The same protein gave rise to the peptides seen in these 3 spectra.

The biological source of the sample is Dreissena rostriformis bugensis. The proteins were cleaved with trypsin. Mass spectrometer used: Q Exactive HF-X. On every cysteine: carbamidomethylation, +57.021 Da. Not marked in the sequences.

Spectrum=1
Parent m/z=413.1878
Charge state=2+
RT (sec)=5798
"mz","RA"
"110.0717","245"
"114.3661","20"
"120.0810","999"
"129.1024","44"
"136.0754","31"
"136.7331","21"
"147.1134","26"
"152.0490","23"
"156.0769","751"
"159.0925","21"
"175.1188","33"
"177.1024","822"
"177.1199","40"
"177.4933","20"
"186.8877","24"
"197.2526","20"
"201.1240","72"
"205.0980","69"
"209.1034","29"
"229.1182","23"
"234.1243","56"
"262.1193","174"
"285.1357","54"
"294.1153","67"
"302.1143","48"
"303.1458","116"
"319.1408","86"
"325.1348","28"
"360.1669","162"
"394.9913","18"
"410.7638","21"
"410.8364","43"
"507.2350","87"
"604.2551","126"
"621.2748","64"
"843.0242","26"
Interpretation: GFNFGFH (high, 98%)
Ion assignments: imm H 110.07; imm F 120.08; y1+ 156.08; a2+ 177.10; b2+ 205.10; internal-FN-CO 234.12; internal-FN 262.12; y2-H2O+ 285.14; b3-NH3+ 302.11; y2+ 303.15; b3+ 319.14; y3+ 360.17; y4+ 507.24; y5-NH3+ 604.26; y5+ 621.27

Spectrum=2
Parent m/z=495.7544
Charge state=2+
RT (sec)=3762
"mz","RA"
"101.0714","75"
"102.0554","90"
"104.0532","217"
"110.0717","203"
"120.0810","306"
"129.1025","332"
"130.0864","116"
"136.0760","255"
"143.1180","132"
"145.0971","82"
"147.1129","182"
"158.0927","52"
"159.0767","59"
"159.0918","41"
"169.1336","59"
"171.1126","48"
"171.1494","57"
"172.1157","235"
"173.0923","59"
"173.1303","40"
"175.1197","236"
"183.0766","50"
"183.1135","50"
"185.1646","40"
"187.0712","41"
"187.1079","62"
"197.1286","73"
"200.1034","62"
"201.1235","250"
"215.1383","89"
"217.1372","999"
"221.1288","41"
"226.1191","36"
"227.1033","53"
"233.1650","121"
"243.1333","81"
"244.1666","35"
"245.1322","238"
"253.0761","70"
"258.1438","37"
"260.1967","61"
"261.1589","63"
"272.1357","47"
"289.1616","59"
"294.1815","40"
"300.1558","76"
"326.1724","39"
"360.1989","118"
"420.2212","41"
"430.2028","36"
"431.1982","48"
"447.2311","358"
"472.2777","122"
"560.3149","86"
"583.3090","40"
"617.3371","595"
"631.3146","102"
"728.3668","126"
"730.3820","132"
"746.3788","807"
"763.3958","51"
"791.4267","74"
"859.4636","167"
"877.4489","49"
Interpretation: MLEGLSAGGR (high, 99%)
Ion assignments: imm E 102.06; imm M 104.05; internal-GL-CO 143.12; y1-NH3+ 158.09; internal-SA 159.08; internal-GL 171.11; internal-LS-CO 173.13; y1+ 175.12; internal-LS-H2O 183.11; internal-EG 187.07; internal-LS 201.12; internal-LE-CO 215.14; a2+ 217.14; internal-LE 243.13; b2+ 245.13; internal-GLS 258.14; y3-NH3+ 272.14; y3+ 289.16; internal-LEG 300.16; y4+ 360.20; y5-NH3+ 430.20; b4+ 431.20; y5+ 447.23; y6+ 560.31; y7+ 617.34; b6+ 631.31; y8-H2O+ 728.37; y8+ 746.38; y9+ 859.46

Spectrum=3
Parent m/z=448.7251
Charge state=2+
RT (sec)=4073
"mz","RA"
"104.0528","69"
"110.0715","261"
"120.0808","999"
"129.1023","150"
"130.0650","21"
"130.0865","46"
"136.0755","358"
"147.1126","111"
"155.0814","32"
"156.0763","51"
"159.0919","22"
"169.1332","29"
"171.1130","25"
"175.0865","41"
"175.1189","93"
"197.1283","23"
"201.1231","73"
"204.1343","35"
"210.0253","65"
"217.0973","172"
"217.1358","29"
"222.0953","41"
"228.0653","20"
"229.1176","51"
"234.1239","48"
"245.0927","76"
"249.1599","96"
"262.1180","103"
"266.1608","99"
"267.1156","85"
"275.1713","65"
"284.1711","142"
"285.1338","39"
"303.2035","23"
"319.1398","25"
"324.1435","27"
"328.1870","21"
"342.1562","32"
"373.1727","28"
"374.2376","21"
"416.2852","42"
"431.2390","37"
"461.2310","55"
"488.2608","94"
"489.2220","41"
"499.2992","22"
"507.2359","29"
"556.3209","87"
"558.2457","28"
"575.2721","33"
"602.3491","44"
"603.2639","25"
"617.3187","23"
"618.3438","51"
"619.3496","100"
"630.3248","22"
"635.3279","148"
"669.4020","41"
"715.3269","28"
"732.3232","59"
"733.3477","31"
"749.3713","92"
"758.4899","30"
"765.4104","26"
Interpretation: FNFGFHK (high, 99%)
Ion assignments: imm H 110.07; imm F 120.08; y1-H2O+ 129.10; y1-NH3+ 130.09; y1+ 147.11; a2+ 234.12; b2-NH3+ 245.09; b2+ 262.12; y2-H2O+ 266.16; y2+ 284.17; internal-FH 285.13; internal-NFG 319.14; internal-GFH 342.16; y3+ 431.24; y4+ 488.26; internal-FGFH 489.22; y5+ 635.33; b6-H2O+ 732.32; y6+ 749.37

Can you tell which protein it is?
Voltage-dependent anion-selective channel protein 2 (DPMN_181893, A0A9D4DEK2, Dreissena polymorpha).

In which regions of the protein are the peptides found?
GFNFGFH (20-26), FNFGFHK (21-27), MLEGLSAGGR (261-270).

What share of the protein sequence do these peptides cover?
They cover 6% of the protein, 18 of its 280 residues.